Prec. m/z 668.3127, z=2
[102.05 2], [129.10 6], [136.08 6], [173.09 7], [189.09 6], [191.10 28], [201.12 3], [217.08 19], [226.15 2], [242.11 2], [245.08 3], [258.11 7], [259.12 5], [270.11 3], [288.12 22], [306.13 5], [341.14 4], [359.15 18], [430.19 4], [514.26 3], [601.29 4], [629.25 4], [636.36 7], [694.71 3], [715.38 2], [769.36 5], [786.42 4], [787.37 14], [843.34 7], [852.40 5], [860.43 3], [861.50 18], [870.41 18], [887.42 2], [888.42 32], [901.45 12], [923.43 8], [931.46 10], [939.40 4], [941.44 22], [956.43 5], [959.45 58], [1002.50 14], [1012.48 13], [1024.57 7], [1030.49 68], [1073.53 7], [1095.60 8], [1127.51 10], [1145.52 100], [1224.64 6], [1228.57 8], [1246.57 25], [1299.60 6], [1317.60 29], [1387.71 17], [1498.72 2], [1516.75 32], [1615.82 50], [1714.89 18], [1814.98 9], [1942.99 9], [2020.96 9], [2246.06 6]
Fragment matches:
191.10: y2
306.13: y3
245.08: b2
514.26: b4
601.29: b5
787.37: b6
888.42: b7
959.45: b8
1030.49: b9
1145.52: b10
1246.57: b11
173.09: y2-H2O
288.12: y3-H2O
359.15: y4-H2O
430.19: y5-H2O
1073.53: y10-H2O
769.36: b6-H2O
870.41: b7-H2O
941.44: b8-H2O
1012.48: b9-H2O
1127.51: b10-H2O
102.05: a1
217.08: a2
860.43: a7
931.46: a8
1002.50: a9
258.11: internal-AAD
Peptide call: EDLRSWTAADTA
Certainty: near certain
Modifications: none; Mass error: +0.4 ppm; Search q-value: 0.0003; Order not fixed by the main ion series: E1-D2, L3-R4

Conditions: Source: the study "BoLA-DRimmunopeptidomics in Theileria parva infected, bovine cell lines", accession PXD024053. Sampled organism(s): Bos taurus. Immunopeptidomics of Theileria parva-infected bovine lymphocyte cell lines with defined BoLA genotypes, to identify parasite peptides presented by BoLA-I and BoLA-DR as candidate T-cell antigens. These runs hold BoLA-DR (ILA-21) eluted peptides from individual cell lines, split into pooled odd and even HPLC fractions. No protease was used to prepare these peptides.